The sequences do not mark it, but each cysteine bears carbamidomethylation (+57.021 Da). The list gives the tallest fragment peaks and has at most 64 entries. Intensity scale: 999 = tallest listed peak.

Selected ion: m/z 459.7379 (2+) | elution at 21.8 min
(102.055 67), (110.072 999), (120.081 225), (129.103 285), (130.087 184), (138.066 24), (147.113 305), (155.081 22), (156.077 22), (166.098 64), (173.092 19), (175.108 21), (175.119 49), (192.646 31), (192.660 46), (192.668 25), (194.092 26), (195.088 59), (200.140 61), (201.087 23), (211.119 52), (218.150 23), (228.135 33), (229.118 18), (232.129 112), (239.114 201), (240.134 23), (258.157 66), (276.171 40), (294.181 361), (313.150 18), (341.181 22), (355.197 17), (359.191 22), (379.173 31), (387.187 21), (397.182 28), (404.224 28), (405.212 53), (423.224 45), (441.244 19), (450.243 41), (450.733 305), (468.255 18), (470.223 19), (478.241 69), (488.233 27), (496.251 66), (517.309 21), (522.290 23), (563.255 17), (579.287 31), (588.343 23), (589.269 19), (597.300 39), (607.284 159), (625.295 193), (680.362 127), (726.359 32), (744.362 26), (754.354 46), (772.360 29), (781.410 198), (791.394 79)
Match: HTGTVEFK, very high
Molecular formula: C41H63N11O13
Monoisotopic mass: 917.4607 Da
Explained intensity: 78%
Protein: Cornulin (CRNN, Q9UBG3)
Position in protein: 65-72
Measured neutral mass: 917.461 Da
Residues the ladder does not order: G3-T4
Matched peaks:
- 102.055: imm(E)
- 110.072: imm(H)
- 120.081: imm(F)
- 129.103: y1-18
- 130.087: y1-17
- 147.113: y1
- 211.119: a2
- 229.118: int(VE)
- 239.114: b2
- 276.171: y2-18
- 294.181: y2
- 313.150: b6(2+)
- 359.191: int(TGTV)
- 379.173: b4-18
- 387.187: int(GTVE)
- 397.182: b4
- 405.212: y3-18
- 423.224: y3
- 450.733: precursor-18(2+)
- 468.255: a5
- 478.241: b5-18
- 496.251: b5
- 522.290: y4
- 597.300: a6
- 607.284: b6-18
- 625.295: b6
- 680.362: y6
- 754.354: b7-18
- 772.360: b7
- 781.410: y7

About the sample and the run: Sample origin: Homo sapiens. Conditions of this sample: material: saliva; clinical group: healthy; fraction: 6. Acquired with HCD fragmentation.